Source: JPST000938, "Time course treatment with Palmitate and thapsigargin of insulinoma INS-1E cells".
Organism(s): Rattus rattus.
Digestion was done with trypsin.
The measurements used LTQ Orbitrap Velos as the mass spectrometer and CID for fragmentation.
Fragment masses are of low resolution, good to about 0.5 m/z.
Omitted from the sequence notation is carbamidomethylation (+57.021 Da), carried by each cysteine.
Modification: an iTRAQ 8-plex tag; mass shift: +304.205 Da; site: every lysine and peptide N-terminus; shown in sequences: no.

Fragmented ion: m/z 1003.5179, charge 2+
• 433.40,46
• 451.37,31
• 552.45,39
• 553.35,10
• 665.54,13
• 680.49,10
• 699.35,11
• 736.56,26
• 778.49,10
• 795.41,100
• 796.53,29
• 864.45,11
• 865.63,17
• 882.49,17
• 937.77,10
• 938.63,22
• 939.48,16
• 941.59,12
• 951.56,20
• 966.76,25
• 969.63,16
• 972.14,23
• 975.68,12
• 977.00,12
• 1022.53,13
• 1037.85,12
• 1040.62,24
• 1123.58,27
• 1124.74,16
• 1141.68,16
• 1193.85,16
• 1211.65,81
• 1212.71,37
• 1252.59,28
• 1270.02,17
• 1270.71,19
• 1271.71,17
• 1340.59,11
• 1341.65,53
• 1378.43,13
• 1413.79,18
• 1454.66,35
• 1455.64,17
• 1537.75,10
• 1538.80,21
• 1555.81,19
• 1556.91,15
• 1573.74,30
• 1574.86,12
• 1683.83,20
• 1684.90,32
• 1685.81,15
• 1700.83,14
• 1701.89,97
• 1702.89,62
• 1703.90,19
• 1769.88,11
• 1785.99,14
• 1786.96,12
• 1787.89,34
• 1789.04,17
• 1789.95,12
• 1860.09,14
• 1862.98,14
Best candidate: QCSDSSATEALTK, probability 99%
Mods: only the fixed ones
Molecular formula: C68[13C]14H140N22[15N]2O31S
Bonds covered: 12 of 12
Precursor neutral mass: 2005.021 Da
Marked peaks: 433.40 b1; 451.37 y1; 552.45 y2; 553.35 y2 M+1; 665.54 y3; 680.49 b3; 736.56 y4; 778.49 b4-NH3; 795.41 b4; 796.53 b4 M+1; 864.45 b5-H2O; 865.63 y5; 882.49 b5; 951.56 b6-H2O; 966.76 y6; 969.63 b6; 1022.53 b7-H2O; 1037.85 y7; 1040.62 b7; 1123.58 b8-H2O; 1141.68 b8; 1211.65 y9; 1212.71 y9 M+1; 1252.59 b9-H2O; 1270.71 b9; 1271.71 b9 M+1; 1341.65 b10; 1413.79 y11; 1454.66 b11; 1455.64 b11 M+1; 1537.75 b12-H2O; 1538.80 b12-NH3; 1555.81 b12; 1556.91 b12 M+1; 1573.74 y12; 1574.86 y12 M+1